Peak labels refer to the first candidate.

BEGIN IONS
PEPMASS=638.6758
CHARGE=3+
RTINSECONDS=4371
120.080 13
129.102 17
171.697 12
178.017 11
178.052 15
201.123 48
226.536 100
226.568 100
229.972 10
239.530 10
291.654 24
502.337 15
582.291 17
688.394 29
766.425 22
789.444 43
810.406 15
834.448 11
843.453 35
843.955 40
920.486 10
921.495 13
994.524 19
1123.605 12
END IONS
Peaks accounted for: y4 = 502.337 | y6 = 688.394 | y7 = 789.444 | y8 = 920.486 | y15^2+ = 843.453 | b7 = 810.406 | b9 = 994.524 | y15-H2O^2+ = 834.448 | a2 = 201.123 | y15^2+ M+1 = 843.955
Best hit: DIPVRNDIAMTGEITLR (90%)
Modified residues: none
Elemental formula: C81H140N24O27S
Explained intensity: 41%
Bond coverage: 6 of 16
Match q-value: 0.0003
Observed mass: 1913.006 Da

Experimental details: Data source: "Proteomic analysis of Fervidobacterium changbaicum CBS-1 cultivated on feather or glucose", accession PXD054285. Species of origin: Fervidobacterium changbaicum. Recorded for this sample: strain: CBS-1; genome: CP026721. Proteolysis: trypsin. The experiment used Orbitrap Exploris 480 as its mass spectrometer.